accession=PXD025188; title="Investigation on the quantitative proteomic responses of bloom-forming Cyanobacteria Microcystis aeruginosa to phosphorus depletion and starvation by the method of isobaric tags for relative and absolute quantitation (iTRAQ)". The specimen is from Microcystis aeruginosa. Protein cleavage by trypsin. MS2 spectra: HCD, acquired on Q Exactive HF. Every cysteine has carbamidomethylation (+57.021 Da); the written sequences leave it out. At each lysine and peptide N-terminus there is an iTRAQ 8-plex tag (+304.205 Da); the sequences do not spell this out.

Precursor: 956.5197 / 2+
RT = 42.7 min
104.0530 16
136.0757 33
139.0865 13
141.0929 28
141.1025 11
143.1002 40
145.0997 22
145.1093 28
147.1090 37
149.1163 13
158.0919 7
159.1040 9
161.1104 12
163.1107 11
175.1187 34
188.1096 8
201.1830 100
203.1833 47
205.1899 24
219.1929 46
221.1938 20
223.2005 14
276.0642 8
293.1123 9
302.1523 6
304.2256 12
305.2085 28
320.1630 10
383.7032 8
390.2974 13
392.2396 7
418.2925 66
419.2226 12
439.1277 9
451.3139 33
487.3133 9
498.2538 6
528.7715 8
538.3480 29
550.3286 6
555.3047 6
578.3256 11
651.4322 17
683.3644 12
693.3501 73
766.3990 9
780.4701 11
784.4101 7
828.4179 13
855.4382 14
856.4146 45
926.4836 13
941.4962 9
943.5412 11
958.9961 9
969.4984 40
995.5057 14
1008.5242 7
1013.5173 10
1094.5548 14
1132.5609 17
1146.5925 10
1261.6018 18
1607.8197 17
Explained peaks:
- 451.3139: y1
- 538.3480: y2
- 651.4322: y3
- 780.4701: y4
- 943.5412: y5
- 418.2925: b1
- 578.3256: b2
- 693.3501: b3
- 856.4146: b4
- 969.4984: b5
- 1132.5609: b6
- 1261.6018: b7
- 390.2974: a1
- 550.3286: a2
- 828.4179: a4
- 439.1277: internal CDY
- 136.0757: immonium Y
Candidate: LCDYLYELSK
ID confidence: 0.99
PTMs: only the fixed ones | Elemental formula: C73[13C]14H138N18[15N]2O25S | Backbone bonds with an ion: 9 of 9 | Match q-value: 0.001 | Source protein: Arginine--tRNA ligase (argS, B0JLI8) | Protein positions: 528-537 | Observed mass: 1911.025 Da | Order taken from the database: none